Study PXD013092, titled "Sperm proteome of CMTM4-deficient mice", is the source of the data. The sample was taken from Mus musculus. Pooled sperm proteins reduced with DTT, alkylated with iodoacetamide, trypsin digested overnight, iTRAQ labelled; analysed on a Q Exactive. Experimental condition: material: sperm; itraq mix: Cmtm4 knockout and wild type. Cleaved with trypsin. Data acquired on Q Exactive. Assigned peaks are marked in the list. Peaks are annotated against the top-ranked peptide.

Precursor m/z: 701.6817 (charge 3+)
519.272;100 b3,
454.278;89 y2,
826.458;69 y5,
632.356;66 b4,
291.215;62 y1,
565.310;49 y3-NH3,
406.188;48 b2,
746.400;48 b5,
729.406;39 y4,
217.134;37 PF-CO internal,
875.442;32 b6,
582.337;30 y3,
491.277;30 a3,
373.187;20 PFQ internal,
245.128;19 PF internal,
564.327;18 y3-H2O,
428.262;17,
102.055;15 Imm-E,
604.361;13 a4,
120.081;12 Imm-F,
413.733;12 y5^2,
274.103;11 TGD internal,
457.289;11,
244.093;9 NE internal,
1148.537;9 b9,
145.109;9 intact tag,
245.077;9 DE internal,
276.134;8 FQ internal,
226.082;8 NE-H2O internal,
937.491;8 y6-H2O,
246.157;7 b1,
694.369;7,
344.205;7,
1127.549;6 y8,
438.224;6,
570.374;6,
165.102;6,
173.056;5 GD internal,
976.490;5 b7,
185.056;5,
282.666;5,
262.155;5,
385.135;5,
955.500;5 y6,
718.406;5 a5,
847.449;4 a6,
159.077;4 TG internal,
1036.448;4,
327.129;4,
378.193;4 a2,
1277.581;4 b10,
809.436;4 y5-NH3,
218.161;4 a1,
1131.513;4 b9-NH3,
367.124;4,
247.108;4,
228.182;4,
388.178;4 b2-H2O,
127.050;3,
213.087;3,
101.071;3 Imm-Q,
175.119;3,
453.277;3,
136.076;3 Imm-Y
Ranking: {"(itraq4)-TC(cam)LLNETGDEPFQYK(itraq4)": "near certain, 99%"}
Formula: C87[13C]6H143N21[15N]2O30S
Theoretical neutral mass: 2102.0234 Da
Explained intensity: 90%
Bond coverage: 13 of 14
Neutral mass: 2102.023 Da
Residues the ladder does not order: G8-D9